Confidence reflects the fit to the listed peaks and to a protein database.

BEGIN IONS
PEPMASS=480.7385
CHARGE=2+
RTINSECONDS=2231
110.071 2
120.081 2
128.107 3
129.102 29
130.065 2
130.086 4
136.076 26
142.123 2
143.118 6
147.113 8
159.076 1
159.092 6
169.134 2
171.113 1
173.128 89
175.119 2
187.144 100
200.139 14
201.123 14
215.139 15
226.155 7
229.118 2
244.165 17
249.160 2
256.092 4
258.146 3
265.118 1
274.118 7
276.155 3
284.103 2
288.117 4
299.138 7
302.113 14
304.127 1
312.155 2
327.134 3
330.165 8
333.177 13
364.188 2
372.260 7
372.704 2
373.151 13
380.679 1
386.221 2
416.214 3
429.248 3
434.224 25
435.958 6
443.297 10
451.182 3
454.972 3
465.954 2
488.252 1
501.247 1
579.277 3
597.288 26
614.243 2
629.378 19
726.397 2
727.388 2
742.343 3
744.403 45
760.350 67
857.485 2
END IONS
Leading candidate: SLYYTGEK - 0.99
PTMs: none | Elemental formula: C44H65N9O15 | Calculated monoisotopic mass: 959.4600 Da | Precursor error: +2.5 ppm | Matched intensity: 49% | From protein: Nucleolin (NCL, P19338) | Order not shown by the fragments: S1-L2
Annotation: 129.102 = y1-H2O+ | 130.086 = y1-NH3+ | 136.076 = Y immonium | 147.113 = y1+ | 159.076 = internal TG | 173.128 = a2+ | 201.123 = b2+ | 258.146 = y2-H2O+ | 265.118 = internal YT | 276.155 = y2+ | 288.117 = internal TGE | 299.138 = internal YY-CO | 327.134 = internal YY | 333.177 = y3+ | 364.188 = b3+ | 380.679 = y6++ | 416.214 = y4-H2O+ | 434.224 = y4+ | 451.182 = internal YTGE | 579.277 = y5-H2O+ | 597.288 = y5+ | 742.343 = y6-H2O+ | 760.350 = y6+

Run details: Sample from Homo sapiens. The data were collected using HCD fragmentation.